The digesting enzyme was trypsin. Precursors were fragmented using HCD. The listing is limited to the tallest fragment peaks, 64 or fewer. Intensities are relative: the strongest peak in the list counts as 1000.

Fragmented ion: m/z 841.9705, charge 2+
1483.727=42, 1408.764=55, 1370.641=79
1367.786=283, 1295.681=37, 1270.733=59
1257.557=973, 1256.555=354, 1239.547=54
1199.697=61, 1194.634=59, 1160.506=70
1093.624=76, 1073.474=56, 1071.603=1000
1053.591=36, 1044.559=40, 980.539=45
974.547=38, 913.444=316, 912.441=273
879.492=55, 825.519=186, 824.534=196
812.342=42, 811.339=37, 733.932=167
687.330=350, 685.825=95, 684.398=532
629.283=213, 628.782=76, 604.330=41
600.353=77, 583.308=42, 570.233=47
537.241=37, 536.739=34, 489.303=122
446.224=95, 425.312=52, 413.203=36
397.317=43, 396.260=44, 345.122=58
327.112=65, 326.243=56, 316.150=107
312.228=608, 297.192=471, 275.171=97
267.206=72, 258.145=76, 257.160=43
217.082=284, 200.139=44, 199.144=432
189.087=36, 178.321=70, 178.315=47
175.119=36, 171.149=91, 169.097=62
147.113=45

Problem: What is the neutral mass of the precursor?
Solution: Result 1681.926 Da; calc: (m/z − 1.00728) × 2.

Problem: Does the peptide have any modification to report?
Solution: Nope.

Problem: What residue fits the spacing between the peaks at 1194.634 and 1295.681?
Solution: The difference is 101.047, which corresponds to threonine (T), residue mass 101.048.

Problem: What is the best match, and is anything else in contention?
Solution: SEVPAKPGSLLDTIQK (confidence 0.98)

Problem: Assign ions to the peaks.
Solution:
mz,ion
147.113,y1+
275.171,y2+
489.303,y4+
604.330,y5+
974.547,y9+
1071.603,y10+
1199.697,y11+
600.353,y11++
1270.733,y12+
1367.786,y13+
684.398,y13++
733.932,y14++
217.082,b2+
316.150,b3+
413.203,b4+
1194.634,b12+
1295.681,b13+
1408.764,b14+
257.160,y2-H2O+
258.145,y2-NH3+
1053.591,y10-H2O+
189.087,a2+
297.192,internal-PAK
396.260,internal-VPAK
583.308,internal-PGSLLD

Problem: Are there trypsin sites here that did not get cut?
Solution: Missed cleavages: none.

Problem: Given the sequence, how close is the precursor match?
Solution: The calculated m/z comes out at 841.9698, for an error of +0.8 ppm.

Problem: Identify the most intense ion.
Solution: m/z 1071.603 is labelled y10+, which refers to the last 10 residues (PGSLLDTIQK), charge 1+.

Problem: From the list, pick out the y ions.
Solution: y1, y2, y4, y5, y9, y10, y11, y12, y13 and y14.